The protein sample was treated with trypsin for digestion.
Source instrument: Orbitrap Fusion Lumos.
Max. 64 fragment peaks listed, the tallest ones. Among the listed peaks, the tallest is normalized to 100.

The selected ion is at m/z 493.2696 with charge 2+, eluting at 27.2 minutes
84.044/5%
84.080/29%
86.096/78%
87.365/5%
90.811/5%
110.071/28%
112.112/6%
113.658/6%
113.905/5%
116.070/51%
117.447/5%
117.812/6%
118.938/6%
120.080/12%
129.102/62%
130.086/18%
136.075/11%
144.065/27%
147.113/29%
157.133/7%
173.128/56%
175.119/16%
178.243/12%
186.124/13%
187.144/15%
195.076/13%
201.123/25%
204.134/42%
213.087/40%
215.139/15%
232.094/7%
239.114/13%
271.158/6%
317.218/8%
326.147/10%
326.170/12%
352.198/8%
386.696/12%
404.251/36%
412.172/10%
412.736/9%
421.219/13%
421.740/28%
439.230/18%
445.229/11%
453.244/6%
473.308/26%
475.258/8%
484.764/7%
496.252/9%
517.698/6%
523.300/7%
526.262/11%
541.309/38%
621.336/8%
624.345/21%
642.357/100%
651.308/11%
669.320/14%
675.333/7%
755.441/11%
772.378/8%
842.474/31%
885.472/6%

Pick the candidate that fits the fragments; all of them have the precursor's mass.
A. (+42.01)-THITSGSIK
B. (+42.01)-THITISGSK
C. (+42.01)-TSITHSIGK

C, namely (+42.01)-TSITHSIGK.

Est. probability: 0.90
Peak assignments:
642.357  y6
86.096  L/I immonium
129.102  y1-H2O
173.128  int(SI-CO)
116.070  a1
204.134  y2
213.087  b2-H2O
541.309  y5
404.251  y4
842.474  y8
84.080  K-NH3 immonium
147.113  y1
110.071  H immonium
421.740  y8 2+
144.065  b1
201.123  int(SI)
624.345  y6-H2O
130.086  y1-NH3
439.230  int(SITH)
187.144  int(IT-CO)
215.139  int(IT)
669.320  b6
239.114  int(TH)
186.124  y2-H2O
326.170  b3-H2O
755.441  y7
651.308  b6-H2O
445.229  b4
326.147  int(THS)
412.736  y8-H2O 2+
352.198  int(ITH)
317.218  y3
523.300  y5-H2O
271.158  y5 2+